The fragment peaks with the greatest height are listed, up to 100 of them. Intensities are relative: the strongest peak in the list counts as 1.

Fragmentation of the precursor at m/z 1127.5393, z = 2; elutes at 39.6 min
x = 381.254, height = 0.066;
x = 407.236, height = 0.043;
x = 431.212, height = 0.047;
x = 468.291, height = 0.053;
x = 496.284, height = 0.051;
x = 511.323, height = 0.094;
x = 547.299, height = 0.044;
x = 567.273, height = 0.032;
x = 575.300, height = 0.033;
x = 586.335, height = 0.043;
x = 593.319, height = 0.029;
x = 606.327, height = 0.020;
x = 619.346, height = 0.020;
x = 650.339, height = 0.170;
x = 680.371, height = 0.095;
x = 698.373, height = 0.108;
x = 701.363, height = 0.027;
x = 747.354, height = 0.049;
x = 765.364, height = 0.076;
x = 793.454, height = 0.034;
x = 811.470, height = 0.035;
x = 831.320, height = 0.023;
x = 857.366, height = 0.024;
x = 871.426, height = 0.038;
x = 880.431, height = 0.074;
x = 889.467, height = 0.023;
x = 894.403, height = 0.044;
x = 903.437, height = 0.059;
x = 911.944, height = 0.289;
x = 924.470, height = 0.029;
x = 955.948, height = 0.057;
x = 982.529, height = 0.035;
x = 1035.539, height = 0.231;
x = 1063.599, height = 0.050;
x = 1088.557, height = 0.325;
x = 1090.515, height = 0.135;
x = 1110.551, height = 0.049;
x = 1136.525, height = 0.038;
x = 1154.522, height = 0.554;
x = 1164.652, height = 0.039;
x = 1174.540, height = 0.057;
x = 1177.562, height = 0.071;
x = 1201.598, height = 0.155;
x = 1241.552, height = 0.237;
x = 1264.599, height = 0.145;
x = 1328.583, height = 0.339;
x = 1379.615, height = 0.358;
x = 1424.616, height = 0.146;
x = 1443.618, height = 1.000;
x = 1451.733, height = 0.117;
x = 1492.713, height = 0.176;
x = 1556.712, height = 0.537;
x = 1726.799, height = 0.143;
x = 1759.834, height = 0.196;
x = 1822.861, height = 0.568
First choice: LTESPGLIN(deam)SSPYEDGWM(ox)IK (0.95)
Mods: deamidation on N9 and oxidation on M18
Formula: C100H152N22O35S
Theoretical neutral mass: 2253.0511 Da
Precursor error: +5.7 ppm
Share of listed intensity explained: 57%
Cleavages seen: 13 of 19
Order not shown by the fragments: L1-E3, G6-L7, P12-Y13, M18-K20
What each peak is:
mz,ion
381.254,internal PGLI
407.236,y3
431.212,b4
567.273,b6-H2O
575.300,y4-H2O
586.335,y5-CH4SO
593.319,y4
650.339,y5
680.371,b7-H2O
698.373,b7
701.363,y6-CH4SO
747.354,y6-H2O
765.364,y6
793.454,b8-H2O
811.470,b8
894.403,y7
903.437,y16-H2O(2+)
955.948,y17(2+)
1136.525,y9-H2O
1154.522,y9
1177.562,y10-CH4SO
1241.552,y10
1328.583,y11
1379.615,y12-CH4SO
1443.618,y12
1556.712,y13
1726.799,y15

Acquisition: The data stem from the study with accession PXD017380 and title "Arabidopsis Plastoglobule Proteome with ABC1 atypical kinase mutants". This one is from Arabidopsis thaliana. Sample conditions: strain: Col-0; time: 2.5 weeks growth; medium: soil, 16 hour photoperiod. The digestion used trypsin. Analysis was carried out on Q Exactive.